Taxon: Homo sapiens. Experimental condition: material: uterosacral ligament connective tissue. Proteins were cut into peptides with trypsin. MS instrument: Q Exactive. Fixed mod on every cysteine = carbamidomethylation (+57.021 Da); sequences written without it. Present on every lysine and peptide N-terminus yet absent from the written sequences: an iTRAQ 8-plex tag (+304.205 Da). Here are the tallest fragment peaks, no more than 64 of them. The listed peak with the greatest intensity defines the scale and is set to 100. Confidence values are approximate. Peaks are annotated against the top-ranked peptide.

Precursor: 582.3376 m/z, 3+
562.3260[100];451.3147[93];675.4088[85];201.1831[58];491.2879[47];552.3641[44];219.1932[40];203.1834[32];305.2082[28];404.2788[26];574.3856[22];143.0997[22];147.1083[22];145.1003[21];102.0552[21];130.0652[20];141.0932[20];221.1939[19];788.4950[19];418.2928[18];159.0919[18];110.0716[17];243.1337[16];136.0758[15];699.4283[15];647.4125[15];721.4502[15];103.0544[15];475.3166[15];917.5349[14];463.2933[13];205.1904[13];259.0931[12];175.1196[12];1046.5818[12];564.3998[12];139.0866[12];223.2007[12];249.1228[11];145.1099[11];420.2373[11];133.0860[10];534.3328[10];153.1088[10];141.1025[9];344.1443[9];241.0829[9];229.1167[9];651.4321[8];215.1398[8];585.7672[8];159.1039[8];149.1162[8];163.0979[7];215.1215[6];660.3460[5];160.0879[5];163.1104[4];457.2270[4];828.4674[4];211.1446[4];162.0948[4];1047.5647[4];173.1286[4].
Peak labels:
102.0552: E immonium
159.0919: W immonium
215.1398: int IE-CO
241.0829: int EE-H2O
243.1337: int IE
249.1228: int FT
259.0931: int EE
305.2082: whole tag
451.3147: y(1)
463.2933: a(1)
491.2879: b(1)
534.3328: a(2)
552.3641: y(2)
562.3260: b(2)
647.4125: a(3)
675.4088: b(3)
699.4283: y(3)
788.4950: b(4)
828.4674: y(4)
917.5349: b(5)
1046.5818: b(6)
Call: WAIIEEFTK
Match probability: 99%
Elemental formula: C69[13C]14H129N17[15N]2O21 | Protein: NADH-ubiquinone oxidoreductase chain 2 (MT-ND2, P03891) | Residues: 264-272 | Protein's organism: Homo sapiens | Residues the ladder does not order: none